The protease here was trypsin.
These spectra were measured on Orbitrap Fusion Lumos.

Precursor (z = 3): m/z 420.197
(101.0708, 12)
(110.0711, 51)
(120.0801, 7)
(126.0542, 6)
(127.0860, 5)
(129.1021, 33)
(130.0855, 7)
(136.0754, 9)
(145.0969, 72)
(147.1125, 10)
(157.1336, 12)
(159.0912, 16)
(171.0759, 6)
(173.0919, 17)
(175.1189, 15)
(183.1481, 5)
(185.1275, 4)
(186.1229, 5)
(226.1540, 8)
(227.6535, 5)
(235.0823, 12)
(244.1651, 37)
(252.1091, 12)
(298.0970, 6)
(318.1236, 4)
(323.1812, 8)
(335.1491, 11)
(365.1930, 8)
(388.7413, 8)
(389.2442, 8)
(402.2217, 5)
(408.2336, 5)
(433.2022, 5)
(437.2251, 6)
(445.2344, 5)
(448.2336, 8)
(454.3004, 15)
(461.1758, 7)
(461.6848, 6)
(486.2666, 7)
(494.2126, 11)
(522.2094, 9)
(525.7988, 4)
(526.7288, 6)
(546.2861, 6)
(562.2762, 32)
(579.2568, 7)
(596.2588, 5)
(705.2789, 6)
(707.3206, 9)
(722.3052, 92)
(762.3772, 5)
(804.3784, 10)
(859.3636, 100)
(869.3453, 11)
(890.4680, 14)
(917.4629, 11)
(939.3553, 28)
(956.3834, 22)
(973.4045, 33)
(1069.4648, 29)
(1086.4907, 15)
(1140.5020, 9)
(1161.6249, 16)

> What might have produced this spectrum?
TALNHC(cam)NLC(cam)R (99%)

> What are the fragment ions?
859.3636 (y6) | 722.3052 (y5) | 145.0969 (a2) | 110.0711 (H immonium) | 973.4045 (y7) | 562.2762 (y4) | 1069.4648 (y8-17) | 956.3834 (y7-17) | 173.0919 (b2) | 1086.4907 (y8) | 175.1189 (y1) | 157.1336 (internal AL-28) | 252.1091 (internal NH) | 335.1491 (y2) | 1140.5020 (y9-17) | 448.2336 (y3) | 365.1930 (internal LNH) | 705.2789 (y5-17) | 298.0970 (internal HC(cam)) | 318.1236 (y2-17) | 185.1275 (internal AL)

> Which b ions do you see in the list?
b2.

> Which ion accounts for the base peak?
The ion y6 accounts for m/z 859.3636: the last 6 residues (HCNLCR), charge 1+.

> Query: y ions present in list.
y1, y2, y3, y4, y5, y6, y7 and y8.